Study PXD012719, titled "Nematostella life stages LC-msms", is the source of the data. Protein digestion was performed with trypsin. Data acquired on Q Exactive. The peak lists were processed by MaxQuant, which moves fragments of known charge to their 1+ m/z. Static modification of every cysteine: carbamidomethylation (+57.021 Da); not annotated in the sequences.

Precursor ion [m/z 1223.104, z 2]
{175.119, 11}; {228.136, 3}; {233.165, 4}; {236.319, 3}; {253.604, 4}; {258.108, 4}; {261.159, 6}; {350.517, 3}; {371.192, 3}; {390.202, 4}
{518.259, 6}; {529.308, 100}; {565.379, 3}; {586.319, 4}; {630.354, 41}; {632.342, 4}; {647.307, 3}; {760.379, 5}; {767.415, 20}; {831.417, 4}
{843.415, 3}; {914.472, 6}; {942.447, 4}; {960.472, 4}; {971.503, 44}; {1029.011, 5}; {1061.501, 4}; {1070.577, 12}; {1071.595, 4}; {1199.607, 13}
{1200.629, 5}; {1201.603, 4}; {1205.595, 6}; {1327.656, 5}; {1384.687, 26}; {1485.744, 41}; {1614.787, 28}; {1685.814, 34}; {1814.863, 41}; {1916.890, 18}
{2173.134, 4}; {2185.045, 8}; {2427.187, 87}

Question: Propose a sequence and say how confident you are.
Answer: LFEQLEAETGQEVGFHTPGSLR
Reliability: 99%

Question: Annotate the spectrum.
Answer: 175.119 -> y1, 529.308 -> y5, 630.354 -> y6, 767.415 -> y7, 914.472 -> y8, 971.503 -> y9, 1070.577 -> y10, 1199.607 -> y11, 1327.656 -> y12, 1384.687 -> y13, 1485.744 -> y14, 1614.787 -> y15, 1685.814 -> y16, 843.415 -> y16^2, 1814.863 -> y17, 2185.045 -> y20, 261.159 -> b2, 390.202 -> b3, 518.259 -> b4, 760.379 -> b6, 831.417 -> b7, 960.472 -> b8, 1061.501 -> b9, 1916.890 -> b17, 942.447 -> b8-18, 233.165 -> a2, 258.108 -> internal-EQ, 371.192 -> internal-EQL

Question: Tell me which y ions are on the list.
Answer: y1, y5, y6, y7, y8, y9, y10, y11, y12, y13, y14, y15, y16, y17 and y20.

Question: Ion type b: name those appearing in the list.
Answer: b2, b3, b4, b6, b7, b8, b9 and b17.